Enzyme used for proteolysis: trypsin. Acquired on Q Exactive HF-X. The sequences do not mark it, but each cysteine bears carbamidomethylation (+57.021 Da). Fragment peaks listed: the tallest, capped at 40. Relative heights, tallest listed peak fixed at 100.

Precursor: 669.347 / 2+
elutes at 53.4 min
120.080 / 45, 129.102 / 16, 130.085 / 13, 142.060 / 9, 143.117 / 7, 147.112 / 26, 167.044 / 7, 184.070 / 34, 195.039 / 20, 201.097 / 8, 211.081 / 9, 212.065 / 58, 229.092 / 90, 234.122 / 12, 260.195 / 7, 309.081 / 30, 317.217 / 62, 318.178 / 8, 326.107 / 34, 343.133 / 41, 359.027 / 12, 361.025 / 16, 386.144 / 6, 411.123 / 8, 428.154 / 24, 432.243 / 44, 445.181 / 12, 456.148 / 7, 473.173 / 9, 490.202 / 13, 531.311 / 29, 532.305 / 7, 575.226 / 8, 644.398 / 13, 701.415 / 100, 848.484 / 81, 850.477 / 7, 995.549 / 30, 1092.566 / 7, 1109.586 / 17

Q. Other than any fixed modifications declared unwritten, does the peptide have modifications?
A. The answer is no.

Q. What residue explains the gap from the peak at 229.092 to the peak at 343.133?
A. It works out to 114.041, which fits asparagine (N) (residue mass 114.043).

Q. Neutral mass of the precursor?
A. The expression (m/z − 1.00728) × 2 evaluates to 1336.679 Da.

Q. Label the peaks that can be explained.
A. 147.112 y1 +K | 260.195 y2 +L | 317.217 y3 +G | 432.243 y4 +D | 531.311 y5 +V | 644.398 y6 +L | 701.415 y7 +G | 848.484 y8 +F | 995.549 y9 +F | 1109.586 y10 +N | 229.092 b2 +NN | 343.133 b3 +N | 490.202 b4 +F | 129.102 y1-H2O | 130.085 y1-NH3 | 1092.566 y10-NH3 | 211.081 b2-H2O | 212.065 b2-NH3 | 326.107 b3-NH3 | 473.173 b4-NH3 | 201.097 a2 | 318.178 internal-FGL | 120.080 immonium F

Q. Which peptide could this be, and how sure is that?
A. NNNFFGLVDGLK, 0.99